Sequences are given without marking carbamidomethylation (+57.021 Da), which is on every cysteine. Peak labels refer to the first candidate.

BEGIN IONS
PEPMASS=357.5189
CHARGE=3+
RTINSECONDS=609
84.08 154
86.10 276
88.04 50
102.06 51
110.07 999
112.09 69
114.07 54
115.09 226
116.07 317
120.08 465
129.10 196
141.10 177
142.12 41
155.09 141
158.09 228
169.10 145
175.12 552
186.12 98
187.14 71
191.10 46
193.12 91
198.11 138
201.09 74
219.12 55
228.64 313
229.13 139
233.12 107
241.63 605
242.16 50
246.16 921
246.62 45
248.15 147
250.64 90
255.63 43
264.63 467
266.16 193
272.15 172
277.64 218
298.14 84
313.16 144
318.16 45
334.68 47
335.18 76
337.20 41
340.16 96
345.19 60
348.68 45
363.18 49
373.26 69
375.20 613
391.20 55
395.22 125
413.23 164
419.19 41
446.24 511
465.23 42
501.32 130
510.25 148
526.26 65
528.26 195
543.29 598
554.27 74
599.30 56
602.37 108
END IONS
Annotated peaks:
| m/z | ion |
|---|---|
| 175.12 | y1 |
| 246.16 | y2 |
| 375.20 | y3 |
| 446.24 | y4 |
| 543.29 | y5 |
| 272.15 | y5 2+ |
| 266.16 | b2 |
| 413.23 | b3 |
| 528.26 | b4 |
| 264.63 | b4 2+ |
| 313.16 | b5 2+ |
| 348.68 | b6 2+ |
| 158.09 | y1-NH3 |
| 229.13 | y2-NH3 |
| 526.26 | y5-NH3 |
| 248.15 | b2-H2O |
| 395.22 | b3-H2O |
| 198.11 | b3-H2O 2+ |
| 510.25 | b4-H2O |
| 255.63 | b4-H2O 2+ |
| 340.16 | b6-NH3 2+ |
| 141.10 | internal PA-CO |
| 169.10 | internal PA |
| 201.09 | internal AE |
| 298.14 | internal PAE |
| 84.08 | imm(K-NH3) |
| 88.04 | imm(D) |
| 102.06 | imm(E) |
| 110.07 | imm(H) |
| 112.09 | imm(R-NH3) |
| 120.08 | imm(F) |
Peptide call: HKFDPAEAR
Estimated confidence: confident
Other possibilities: none in contention
Modified residues: none; Elemental formula: C47H71N15O14; Monoisotopic mass: 1069.5305 Da; Explained intensity: 67%; Taxon: Kuenenia stuttgartiensis; Neutral mass: 1069.535 Da

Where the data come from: The study covers Candidatus Kuenenia stuttgartensis and Candidatus Brocadia sapporoensis. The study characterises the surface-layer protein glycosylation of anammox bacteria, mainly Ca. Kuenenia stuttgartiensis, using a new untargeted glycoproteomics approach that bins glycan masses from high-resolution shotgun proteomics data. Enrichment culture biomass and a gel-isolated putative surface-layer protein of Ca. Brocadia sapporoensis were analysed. Conditions of this sample: material: enrichment culture biomass. The proteins were cleaved with trypsin. Instrument and fragmentation method: Q Exactive, HCD.